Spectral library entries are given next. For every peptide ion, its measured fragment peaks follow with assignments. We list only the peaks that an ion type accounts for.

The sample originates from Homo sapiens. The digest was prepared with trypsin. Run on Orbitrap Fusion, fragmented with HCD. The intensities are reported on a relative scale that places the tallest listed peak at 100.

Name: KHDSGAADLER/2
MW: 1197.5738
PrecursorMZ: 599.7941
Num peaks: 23
157.108 2 y1-H2O+
175.119 20 y1+
176.120 3 y1+ isotope
249.133 3 b2-NH3+
253.093 19 HD internal
266.160 10 b2+
287.135 4 y2-NH3+
381.188 5 b3+
417.245 20 y3+
526.741 9 y10-H2O++
532.277 3 y4+
535.747 72 y10++
590.791 10 precursor-H2O++
591.283 5 precursor-NH3++
674.346 6 y6+
731.367 14 y7+
782.349 5 b8+
800.388 3 y8-H2O+
801.376 4 y8-NH3+
818.400 64 y8+
915.418 4 y9-H2O+
933.428 100 y9+
1070.485 21 y10+
P(correct): 0.99

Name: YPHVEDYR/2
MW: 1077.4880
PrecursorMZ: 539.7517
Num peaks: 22
136.076 21 imm(Y)
158.093 4 y1-NH3+
175.119 12 y1+
209.139 18 HV-CO internal
233.129 6 a2+
235.119 16 PH internal
237.135 12 HV internal
321.154 4 y2-NH3+
338.183 100 y2+
380.171 7 b3-H2O+
398.185 6 b3+
409.693 41 y6++
453.213 6 y3+
458.219 17 y7++
481.205 28 HVED internal
578.255 10 PHVED internal
582.253 23 y4+
681.321 49 y5+
723.316 5 b6-H2O+
741.317 3 b6+
818.377 37 y6+
915.438 7 y7+
P(correct): 0.99

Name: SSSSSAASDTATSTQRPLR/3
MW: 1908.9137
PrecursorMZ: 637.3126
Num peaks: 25
147.076 29 a2+
157.060 12 b2-H2O+
159.076 5 SA internal
175.071 21 b2+
175.119 19 y1+
230.114 5 TQ internal
244.093 33 b3-H2O+
331.125 8 b4-H2O+
385.257 10 y3+
515.291 12 y9++
565.820 49 y10++
623.333 22 y11++
666.849 65 y12++
693.364 10 y13-H2O++
693.856 11 y13-NH3++
702.366 100 y13++
737.885 79 y14++
772.892 6 y15-NH3++
781.401 96 y15++
815.916 10 y16-H2O++
824.919 69 y16++
840.463 7 y7-NH3+
859.925 12 y17-NH3++
868.430 68 y17++
1012.559 10 y9-NH3+
P(correct): 0.99

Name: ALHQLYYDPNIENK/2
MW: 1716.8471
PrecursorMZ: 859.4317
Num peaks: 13
129.101 14 y1-H2O+
136.076 16 imm(Y)
304.176 25 b3-H2O+
322.186 52 b3+
372.190 31 y3-H2O+
450.247 48 b4+
563.333 37 b5+
714.377 100 y6+
767.381 27 y12++
829.409 28 y7+
992.467 31 y8+
1004.486 47 b8+
1155.523 31 y9+
P(correct): 0.99